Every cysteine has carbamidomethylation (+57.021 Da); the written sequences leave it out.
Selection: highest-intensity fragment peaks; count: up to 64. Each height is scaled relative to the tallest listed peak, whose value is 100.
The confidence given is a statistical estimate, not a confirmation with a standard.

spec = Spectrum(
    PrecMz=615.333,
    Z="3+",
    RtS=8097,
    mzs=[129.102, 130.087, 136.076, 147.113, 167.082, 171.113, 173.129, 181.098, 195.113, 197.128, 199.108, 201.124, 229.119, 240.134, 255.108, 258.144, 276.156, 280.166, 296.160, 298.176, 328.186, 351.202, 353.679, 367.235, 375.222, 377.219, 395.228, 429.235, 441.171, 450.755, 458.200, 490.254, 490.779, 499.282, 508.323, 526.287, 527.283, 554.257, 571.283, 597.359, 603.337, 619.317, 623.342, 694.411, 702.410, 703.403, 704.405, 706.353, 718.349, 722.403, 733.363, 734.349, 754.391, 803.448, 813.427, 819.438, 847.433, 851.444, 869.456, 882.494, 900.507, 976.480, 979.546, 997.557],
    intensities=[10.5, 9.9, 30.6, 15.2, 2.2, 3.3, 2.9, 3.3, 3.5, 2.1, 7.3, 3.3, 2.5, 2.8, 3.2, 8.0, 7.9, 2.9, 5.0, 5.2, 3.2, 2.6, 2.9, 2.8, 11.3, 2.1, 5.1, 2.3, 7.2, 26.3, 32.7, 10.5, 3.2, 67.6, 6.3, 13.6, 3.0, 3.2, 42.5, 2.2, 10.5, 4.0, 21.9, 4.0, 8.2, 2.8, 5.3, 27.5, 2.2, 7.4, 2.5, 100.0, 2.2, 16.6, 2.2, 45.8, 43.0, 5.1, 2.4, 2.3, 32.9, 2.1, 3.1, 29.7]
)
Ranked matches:
* DRADLYIPPTVLDVEK	high
Modifications: none
Intensity explained: 90%
Protein match: Aldehyde dehydrogenase (alh-4, A0A486WWU7)
Residues: 311-326
Precursor neutral mass: 1842.977 Da
Order taken from the database: D1-D4
Peak assignments: y1 at 147.113 | y2 at 276.156 | y3 at 375.222 | y4 at 490.254 | y5 at 603.337 | y6 at 702.410 | y7 at 803.448 | y8 at 900.507 | y8 2+ at 450.755 | y9 at 997.557 | y9 2+ at 499.282 | b4 at 458.200 | b5 at 571.283 | b6 at 734.349 | b7 at 847.433 | y1-H2O at 129.102 | y1-NH3 at 130.087 | y2-H2O at 258.144 | y8-H2O at 882.494 | y9-H2O at 979.546 | b2-NH3 at 255.108 | b4-NH3 at 441.171 | b5-NH3 at 554.257 | a6 at 706.353 | a7 at 819.438 | int(PT-CO) at 171.113 | int(TV-CO) at 173.129 | int(PT-H2O) at 181.098 | int(PP) at 195.113 | int(PT) at 199.108 | int(TV) at 201.124 | int(DL) at 229.119 | int(PTV-H2O) at 280.166 | int(PPT) at 296.160 | int(PTV) at 298.176 | int(VLD) at 328.186 | int(PPTV) at 395.228 | int(TVLD) at 429.235 | int(PTVLD) at 526.287 | int(PPTVLD) at 623.342 | Imm-Y at 136.076

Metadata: Species listed for the study: Caenorhabditis elegans and Homo sapiens. Proteins were proteolysed with trypsin. Instrument and fragmentation method: Q Exactive HF, HCD.